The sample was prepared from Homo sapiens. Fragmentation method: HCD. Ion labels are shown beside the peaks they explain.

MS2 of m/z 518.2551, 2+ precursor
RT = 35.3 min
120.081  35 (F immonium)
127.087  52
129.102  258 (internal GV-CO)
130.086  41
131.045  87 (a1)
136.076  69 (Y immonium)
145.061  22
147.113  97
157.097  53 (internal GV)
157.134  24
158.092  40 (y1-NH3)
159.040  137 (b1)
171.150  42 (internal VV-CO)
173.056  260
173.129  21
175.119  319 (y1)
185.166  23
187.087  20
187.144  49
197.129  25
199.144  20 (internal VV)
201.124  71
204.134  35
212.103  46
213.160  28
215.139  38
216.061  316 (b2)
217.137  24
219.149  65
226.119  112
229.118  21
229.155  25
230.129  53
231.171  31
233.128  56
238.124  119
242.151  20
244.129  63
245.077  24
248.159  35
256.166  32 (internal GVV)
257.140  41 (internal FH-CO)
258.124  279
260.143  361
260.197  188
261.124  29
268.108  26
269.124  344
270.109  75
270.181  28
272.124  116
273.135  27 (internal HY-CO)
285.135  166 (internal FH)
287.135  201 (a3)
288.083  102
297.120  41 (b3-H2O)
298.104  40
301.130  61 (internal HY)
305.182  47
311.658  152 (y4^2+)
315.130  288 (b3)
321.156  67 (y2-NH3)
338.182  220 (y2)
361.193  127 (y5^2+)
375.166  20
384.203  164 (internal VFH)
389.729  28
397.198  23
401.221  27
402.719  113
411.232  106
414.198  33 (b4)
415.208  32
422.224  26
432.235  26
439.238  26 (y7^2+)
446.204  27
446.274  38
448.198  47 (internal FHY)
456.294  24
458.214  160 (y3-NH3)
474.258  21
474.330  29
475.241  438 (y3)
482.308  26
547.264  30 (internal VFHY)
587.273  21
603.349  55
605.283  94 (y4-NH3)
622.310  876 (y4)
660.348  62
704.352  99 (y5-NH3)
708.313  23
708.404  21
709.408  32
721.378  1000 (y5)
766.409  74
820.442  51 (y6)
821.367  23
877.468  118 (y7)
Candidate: (carb)-DGVVFHYR
Match confidence: high
Precursor error: +2.2 ppm | Matched intensity: 60% | Bonds covered: 7 of 7 | Protein match: Versican core protein (VCAN, P13611) | Location: 148-155 | Protein's organism: Homo sapiens | Measured neutral mass: 1034.496 Da | Stretches of unproven order: none